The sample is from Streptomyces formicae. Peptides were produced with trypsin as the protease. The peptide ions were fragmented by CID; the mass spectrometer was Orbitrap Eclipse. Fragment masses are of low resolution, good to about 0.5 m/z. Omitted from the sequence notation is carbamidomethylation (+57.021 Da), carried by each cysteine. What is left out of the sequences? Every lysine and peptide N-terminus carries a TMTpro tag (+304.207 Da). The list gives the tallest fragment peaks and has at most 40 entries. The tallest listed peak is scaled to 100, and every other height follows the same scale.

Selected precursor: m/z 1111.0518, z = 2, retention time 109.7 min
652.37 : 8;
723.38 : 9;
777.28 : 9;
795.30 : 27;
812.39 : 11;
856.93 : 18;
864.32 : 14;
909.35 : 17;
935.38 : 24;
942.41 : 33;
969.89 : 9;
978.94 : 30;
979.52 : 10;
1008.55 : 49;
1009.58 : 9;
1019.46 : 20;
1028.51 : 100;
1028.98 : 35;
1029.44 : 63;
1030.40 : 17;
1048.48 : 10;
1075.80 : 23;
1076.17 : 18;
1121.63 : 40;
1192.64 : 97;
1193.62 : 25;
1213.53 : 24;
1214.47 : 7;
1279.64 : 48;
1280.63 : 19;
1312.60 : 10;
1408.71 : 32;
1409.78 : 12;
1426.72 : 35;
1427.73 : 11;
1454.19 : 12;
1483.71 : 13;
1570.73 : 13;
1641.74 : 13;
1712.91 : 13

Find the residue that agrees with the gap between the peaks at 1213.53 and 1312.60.
Gap 99.07: valine (V), residue mass 99.07.

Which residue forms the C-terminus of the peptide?
Phenylalanine, written F.

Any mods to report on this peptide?
No modification to report.

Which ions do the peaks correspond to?
795.30 (y8), 942.41 (y9 +F), 1029.44 (y10 +S), 1213.53 (y12 +LA), 1312.60 (y13 +V), 652.37 (b3 +EFA), 723.38 (b4 +A), 909.35 (b6 +GE), 1008.55 (b7 +V), 1121.63 (b8 +L), 1192.64 (b9 +A), 1279.64 (b10 +S), 1426.72 (b11 +F), 1483.71 (b12 +G), 1570.73 (b13 +S), 1641.74 (b14 +A), 1712.91 (b15 +A), 777.28 (y8-H2O), 1408.71 (b11-H2O), 1009.58 (b7 isotope), 1030.40 (y10 isotope), 1193.62 (b9 isotope), 1214.47 (y12 isotope), 1280.63 (b10 isotope), 1409.78 (b11-H2O isotope), 1427.73 (b11 isotope)

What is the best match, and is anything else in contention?
EFAAGEVLASFGSAADEVF
Confidence in the match: almost certain

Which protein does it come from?
cAMP-binding proteins-catabolite gene activator and regulatory subunit of cAMP-dependent protein kinase (KY5_5379, A0A291QFU9), residues 115 to 133.

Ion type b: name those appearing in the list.
b3, b4, b6, b7, b8, b9, b10, b11, b12, b13, b14 and b15.